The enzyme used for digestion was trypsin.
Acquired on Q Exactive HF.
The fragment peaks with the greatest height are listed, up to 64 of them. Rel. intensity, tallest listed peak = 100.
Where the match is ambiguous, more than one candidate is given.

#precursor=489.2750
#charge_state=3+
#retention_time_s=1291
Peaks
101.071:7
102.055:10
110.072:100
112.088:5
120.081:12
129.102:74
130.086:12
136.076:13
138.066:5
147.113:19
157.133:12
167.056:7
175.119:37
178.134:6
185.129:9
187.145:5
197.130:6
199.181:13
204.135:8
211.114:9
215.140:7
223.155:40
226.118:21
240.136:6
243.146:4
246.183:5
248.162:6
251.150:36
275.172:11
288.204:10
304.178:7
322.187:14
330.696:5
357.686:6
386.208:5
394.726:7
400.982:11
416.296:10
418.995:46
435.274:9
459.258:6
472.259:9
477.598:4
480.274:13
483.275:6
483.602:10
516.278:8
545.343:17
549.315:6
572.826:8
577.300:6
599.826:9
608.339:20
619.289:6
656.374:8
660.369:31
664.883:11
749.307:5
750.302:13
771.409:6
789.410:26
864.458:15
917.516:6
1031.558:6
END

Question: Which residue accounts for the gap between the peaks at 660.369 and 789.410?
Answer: The spacing of 129.041 matches glutamate (E), whose residue mass is 129.043.

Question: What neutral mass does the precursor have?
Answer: Using (m/z − 1.00728) × 3, the mass is 1464.803 Da.

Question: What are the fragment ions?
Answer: imm(H) 110.072 | a2 223.155 | y1 175.119 | b2 251.150 | y5 660.369 | y6 789.410 | y10²⁺ 608.339 | y4 545.343 | b3 322.187 | internal LA-CO 157.133 | y11²⁺ 664.883 | y2 288.204 | p-NH3³⁺ 483.602 | y3 416.296 | imm(E) 102.055 | internal LA 185.129 | y10-NH3²⁺ 599.826 | b4 435.274 | y9²⁺ 572.826 | y11-NH3²⁺ 656.374 | y8²⁺ 516.278 | b7-H2O²⁺ 394.726 | b3-H2O 304.178 | b5 549.315 | y7²⁺ 459.258 | y7 917.516 | y6-H2O 771.409 | p-H2O³⁺ 483.275 | y8 1031.558 | b6-NH3²⁺ 330.696 | y6-H2O²⁺ 386.208 | imm(R-NH3) 112.088 | internal NK 243.146

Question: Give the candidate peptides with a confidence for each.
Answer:
1. HLALNKEDEKIR [very high]

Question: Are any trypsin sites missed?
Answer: 2 skipped, after K6 and K10.

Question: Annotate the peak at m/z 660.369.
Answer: The identity of the m/z 660.369 peak is y5: the last 5 residues (DEKIR), charge 1+.

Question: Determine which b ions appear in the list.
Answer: b2, b3, b4 and b5.

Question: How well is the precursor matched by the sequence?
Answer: The mass error is -1.2 ppm, as the calculated m/z is 489.2756.